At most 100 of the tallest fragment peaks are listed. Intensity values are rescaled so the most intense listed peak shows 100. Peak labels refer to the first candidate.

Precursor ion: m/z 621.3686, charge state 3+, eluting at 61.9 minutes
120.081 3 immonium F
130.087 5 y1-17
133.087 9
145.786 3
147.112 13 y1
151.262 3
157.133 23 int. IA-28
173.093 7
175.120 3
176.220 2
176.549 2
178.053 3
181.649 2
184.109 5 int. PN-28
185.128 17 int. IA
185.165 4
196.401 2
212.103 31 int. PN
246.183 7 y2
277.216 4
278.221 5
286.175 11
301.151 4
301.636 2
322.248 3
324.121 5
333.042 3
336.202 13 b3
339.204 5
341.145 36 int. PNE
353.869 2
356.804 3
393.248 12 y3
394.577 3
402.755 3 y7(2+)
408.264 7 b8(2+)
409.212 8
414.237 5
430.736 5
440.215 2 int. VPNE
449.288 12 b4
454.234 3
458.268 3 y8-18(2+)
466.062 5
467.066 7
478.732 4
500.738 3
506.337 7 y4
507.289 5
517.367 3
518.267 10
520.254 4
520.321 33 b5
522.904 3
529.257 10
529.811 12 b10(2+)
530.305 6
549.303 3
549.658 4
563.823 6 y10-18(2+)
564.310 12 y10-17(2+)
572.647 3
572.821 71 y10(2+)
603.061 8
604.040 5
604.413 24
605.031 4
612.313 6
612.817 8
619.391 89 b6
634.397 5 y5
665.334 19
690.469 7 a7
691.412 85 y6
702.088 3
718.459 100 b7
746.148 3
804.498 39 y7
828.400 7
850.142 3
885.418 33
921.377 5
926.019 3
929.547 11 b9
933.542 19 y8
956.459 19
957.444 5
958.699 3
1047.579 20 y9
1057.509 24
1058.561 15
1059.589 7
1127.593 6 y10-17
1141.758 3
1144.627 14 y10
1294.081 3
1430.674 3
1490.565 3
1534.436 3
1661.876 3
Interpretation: VVHIAVVPNELGQIFVK [firm]
Formula: C88H144N22O22
Theoretical neutral mass: 1861.0826 Da
Mass error: +0.8 ppm
Matched intensity: 64%
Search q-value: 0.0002
Protein: RNA-binding protein rsd1 (rsd1, O13845)
Position in protein: 543-559
Organism: Schizosaccharomyces pombe

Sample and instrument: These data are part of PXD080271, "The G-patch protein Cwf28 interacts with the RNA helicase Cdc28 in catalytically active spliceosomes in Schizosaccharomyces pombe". The sample comes from Schizosaccharomyces pombe. The study asks which proteins associate with the essential fission yeast G-patch protein Cwf28, to place it within the spliceosome. Native Cwf28-containing complexes were isolated by tandem affinity purification from a TAP-tagged strain and identified by LC-MS/MS. Two biological replicates were each measured in technical duplicate, with no control pulldown. Conditions of this sample: strain: h- cwf28-TAP::KanMX4; genotype: Cwf28 C-terminally TAP-tagged; material: tandem affinity purification eluate from cells; treatment: bait: Cwf28-TAP; medium: YE + 5S, 32 °C; extract: tandem affinity purification, tryptic digest. The peptides result from digestion with trypsin. The spectra come from LTQ Orbitrap Elite, and fragmentation was by HCD.